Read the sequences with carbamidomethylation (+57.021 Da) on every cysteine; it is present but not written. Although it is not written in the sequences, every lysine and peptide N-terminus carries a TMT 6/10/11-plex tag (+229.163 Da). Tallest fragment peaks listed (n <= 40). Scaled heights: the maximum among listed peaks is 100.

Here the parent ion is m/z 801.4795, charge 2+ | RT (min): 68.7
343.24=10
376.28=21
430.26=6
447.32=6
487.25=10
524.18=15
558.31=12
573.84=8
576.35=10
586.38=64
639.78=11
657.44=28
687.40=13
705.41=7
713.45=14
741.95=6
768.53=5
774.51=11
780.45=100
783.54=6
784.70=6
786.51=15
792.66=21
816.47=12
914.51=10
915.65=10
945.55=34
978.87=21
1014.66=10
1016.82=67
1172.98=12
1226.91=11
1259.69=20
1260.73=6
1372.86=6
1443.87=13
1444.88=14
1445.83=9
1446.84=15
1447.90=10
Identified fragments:
  376.28 y1
  657.44 y4
  786.51 y5
  915.65 y6
  1016.82 y7
  1259.69 y10
  343.24 b1
  430.26 b2
  487.25 b3
  687.40 b5
  816.47 b6
  945.55 b7
  768.53 y5-H2O
  558.31 y8++ or a4
  586.38 y3 or b4
  792.66 parent-H2O++
  1260.73 y10 isotope
Possible peptides: {"LSGVTEEAPLK": "very high"}
Modifications: only the fixed ones; Formula: C66[13C]8H126N14[15N]2O22; Calculated monoisotopic mass: 1600.9442 Da; Explained intensity: 52%; Bonds covered: 8 of 10; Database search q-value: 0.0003; From protein: Alpha-1-antitrypsin (SERPINA1, P01009); Precursor neutral mass: 1600.944 Da; Peptide ends: one end was not made by the enzyme

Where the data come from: The sample material stems from Homo sapiens. Conditions of this sample: material: bronchoalveolar lavage fluid supernatant; mixed groups: active TB pretreatment and end of treatment in one TMT set; extract: albumin and IgG depleted, C18 StageTip fractionated peptides; fraction: fraction 4. Protein digestion was performed with trypsin. Fragmentation was carried out by CID, with Orbitrap Fusion Lumos as the instrument. Low-resolution MS/MS; allow 0.5 m/z on fragment masses.